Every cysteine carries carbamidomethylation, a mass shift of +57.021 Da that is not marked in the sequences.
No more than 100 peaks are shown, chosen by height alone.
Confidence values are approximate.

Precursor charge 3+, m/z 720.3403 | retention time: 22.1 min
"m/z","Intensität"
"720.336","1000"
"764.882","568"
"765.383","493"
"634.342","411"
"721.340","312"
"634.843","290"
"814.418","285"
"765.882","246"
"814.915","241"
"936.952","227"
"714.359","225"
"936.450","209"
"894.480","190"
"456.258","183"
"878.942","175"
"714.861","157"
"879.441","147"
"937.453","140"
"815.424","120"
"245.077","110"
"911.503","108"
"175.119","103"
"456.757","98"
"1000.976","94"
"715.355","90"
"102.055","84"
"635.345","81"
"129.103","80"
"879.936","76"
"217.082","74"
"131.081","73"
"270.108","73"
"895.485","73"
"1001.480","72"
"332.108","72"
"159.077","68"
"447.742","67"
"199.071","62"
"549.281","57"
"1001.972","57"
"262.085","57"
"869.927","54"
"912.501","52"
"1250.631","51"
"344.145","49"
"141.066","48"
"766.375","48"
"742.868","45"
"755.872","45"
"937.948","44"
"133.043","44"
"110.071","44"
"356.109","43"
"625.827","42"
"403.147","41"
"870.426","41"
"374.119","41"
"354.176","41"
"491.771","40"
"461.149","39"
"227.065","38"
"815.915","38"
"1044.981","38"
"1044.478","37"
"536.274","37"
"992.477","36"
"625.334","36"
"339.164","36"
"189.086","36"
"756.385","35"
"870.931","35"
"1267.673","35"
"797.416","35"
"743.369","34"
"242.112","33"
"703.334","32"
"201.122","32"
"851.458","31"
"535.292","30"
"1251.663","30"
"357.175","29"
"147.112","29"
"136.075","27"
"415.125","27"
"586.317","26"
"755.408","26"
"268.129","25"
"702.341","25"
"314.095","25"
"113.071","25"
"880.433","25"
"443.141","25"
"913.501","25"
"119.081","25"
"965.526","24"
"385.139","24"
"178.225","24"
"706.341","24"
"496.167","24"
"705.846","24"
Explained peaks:
- y1, 175.119
- y8, 911.503
- y8 2+, 456.258
- y9 2+, 491.771
- y10 2+, 535.292
- y12, 1267.673
- y12 2+, 634.342
- y13 2+, 714.359
- y14 2+, 764.882
- y15 2+, 814.418
- y16 2+, 878.942
- y17 2+, 936.450
- y18 2+, 1000.976
- y19 2+, 1044.478
- b2, 159.077
- b4, 403.147
- y8-NH3, 894.480
- y8-NH3 2+, 447.742
- y9-NH3, 965.526
- y12-H2O 2+, 625.334
- y12-NH3 2+, 625.827
- y13-NH3 2+, 705.846
- y14-H2O 2+, 755.872
- y16-H2O 2+, 869.927
- b2-H2O, 141.066
- b3-H2O, 270.108
- b4-H2O, 385.139
- a2, 131.081
- parent 3+, 720.336
- int. TS, 189.086
- int. SE-H2O, 199.071
- int. VT, 201.122
- int. SE, 217.082
- int. ED-H2O, 227.065
- int. ED, 245.077
- int. TC, 262.085
- int. SED, 332.108
- int. DEV, 344.145
- int. EDE-H2O, 356.109
- int. PTSA, 357.175
- int. EDE, 374.119
- int. SEDE, 461.149
- immonium E, 102.055
- immonium C(cam), 133.043
- y8 2+ M+1, 456.757
- y12 2+ M+1, 634.843
- y12 2+ M+2, 635.345
- y13 2+ M+1, 714.861
- y14 2+ M+1, 765.383
- y14 2+ M+2, 765.882
- y15 2+ M+1, 814.915
- y15 2+ M+2, 815.424
- y16-H2O 2+ M+1, 870.426
- y16-H2O 2+ M+2, 870.931
- y16 2+ M+1, 879.441
- y16 2+ M+2, 879.936
- y16 2+ M+3, 880.433
- y8-NH3 M+1, 895.485
- y8 M+1, 912.501
- y8 M+2, 913.501
- y17 2+ M+1, 936.952
- y17 2+ M+2, 937.453
- y17 2+ M+3, 937.948
- y18 2+ M+1, 1001.480
- y19 2+ M+1, 1044.981
Sequences that fit: {"ASEDEVTCPTSAPPSPTRTR": "99%"}
Chemical formula: C87H143N27O35S
Calculated monoisotopic mass: 2157.9961 Da
Order not shown by the fragments: P9-T10, P13-T19

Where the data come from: Recorded for this sample: run type: standard. Ion dissociation was performed by HCD. These are synthetic peptides, not a digest.